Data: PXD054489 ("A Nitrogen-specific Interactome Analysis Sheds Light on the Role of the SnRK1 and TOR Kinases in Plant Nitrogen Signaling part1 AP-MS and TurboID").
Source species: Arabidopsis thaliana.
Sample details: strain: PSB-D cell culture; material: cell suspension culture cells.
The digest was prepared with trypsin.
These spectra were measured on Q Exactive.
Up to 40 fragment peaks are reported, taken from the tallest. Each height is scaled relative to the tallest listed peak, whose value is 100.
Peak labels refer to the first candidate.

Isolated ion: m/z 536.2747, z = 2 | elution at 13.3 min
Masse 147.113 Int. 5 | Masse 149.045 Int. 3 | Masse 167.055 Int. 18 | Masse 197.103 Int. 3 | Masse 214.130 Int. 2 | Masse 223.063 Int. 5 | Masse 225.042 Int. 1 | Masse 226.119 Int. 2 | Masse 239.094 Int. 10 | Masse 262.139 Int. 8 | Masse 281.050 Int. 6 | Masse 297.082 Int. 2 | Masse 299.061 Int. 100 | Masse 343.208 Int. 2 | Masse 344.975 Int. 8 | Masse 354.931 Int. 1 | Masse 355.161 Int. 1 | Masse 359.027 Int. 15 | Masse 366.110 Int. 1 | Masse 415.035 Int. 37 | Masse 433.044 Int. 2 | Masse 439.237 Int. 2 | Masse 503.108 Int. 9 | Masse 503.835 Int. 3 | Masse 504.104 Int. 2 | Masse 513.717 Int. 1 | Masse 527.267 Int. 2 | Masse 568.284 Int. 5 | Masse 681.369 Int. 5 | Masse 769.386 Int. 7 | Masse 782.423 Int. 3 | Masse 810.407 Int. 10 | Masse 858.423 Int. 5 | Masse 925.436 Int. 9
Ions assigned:
147.113  y1
197.103  b2-17
214.130  b2
262.139  y2
439.237  b4
527.267  precursor-18^2
568.284  b5
681.369  b6
810.407  b7
858.423  y7
925.436  b8
Assignment: GRPQELEDK
Chance of being right: 99%
PTMs: none | Calculated monoisotopic mass: 1070.5356 Da | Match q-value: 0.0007 | Observed mass: 1070.535 Da | Order taken from the database: G1-R2, P3-Q4